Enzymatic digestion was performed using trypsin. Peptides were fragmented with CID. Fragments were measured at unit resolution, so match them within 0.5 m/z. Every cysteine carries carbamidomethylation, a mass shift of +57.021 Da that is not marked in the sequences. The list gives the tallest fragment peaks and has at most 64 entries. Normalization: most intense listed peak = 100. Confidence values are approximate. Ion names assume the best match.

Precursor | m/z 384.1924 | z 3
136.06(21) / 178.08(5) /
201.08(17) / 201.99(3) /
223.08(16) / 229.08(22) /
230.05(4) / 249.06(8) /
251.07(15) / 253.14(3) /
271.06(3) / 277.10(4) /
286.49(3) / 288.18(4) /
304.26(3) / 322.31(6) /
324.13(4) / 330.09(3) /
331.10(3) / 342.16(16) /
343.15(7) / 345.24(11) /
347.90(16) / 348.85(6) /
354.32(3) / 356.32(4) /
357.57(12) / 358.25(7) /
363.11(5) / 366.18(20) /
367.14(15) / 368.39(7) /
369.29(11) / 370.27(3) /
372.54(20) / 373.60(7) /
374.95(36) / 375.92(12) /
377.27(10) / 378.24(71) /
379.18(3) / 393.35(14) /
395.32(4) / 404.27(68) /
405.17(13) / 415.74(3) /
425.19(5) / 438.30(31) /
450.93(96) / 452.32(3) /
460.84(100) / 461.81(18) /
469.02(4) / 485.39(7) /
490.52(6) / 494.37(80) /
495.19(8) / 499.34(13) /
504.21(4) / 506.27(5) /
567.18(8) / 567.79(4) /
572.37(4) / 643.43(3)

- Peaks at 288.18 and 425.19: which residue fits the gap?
  Observed 137.01, residue mass 137.06, matched to histidine (H).

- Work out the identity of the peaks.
  y2 at 288.18 | y3 at 425.19 | y4 at 572.37 | y5 at 643.43 | y5^2 at 322.31 | y6^2 at 357.57 | y7^2 at 393.35 | y8^2 at 450.93 | y9^2 at 494.37 | b2 at 251.07 | b3 at 366.18 | a2 at 223.08 | precursor-18^3 at 378.24 | imm. Y at 136.06

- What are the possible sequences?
  YSDAAAFHLR - 99%